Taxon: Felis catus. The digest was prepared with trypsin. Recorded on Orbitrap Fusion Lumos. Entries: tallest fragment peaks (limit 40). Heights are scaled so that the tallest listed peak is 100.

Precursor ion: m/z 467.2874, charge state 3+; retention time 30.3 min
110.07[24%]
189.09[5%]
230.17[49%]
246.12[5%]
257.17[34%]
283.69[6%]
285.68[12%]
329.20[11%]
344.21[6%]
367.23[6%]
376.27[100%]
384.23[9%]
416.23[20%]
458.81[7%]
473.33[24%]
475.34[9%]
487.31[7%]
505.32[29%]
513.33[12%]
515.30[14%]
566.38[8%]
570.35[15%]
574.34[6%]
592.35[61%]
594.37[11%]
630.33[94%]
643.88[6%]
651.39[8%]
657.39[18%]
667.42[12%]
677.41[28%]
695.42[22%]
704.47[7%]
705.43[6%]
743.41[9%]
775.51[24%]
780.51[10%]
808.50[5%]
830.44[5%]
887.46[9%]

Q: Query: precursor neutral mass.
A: Neutral mass: 1398.840 Da; formula: (m/z − 1.00728) × 3.

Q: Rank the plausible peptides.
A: LNRPLTLSEK(tmt) - 0.99

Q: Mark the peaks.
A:
y1+	376.27
y3+	592.35
tag ion	230.17
y2+	505.32
b6-H2O+	677.41
b6+	695.42
a6+	667.42
b5+	594.37
a7+	780.51
b3+	384.23
a5+	566.38
y2-H2O+	487.31
y9++	643.88
y3-H2O+	574.34
y4+	705.43
y4-H2O++	344.21
b7+	808.50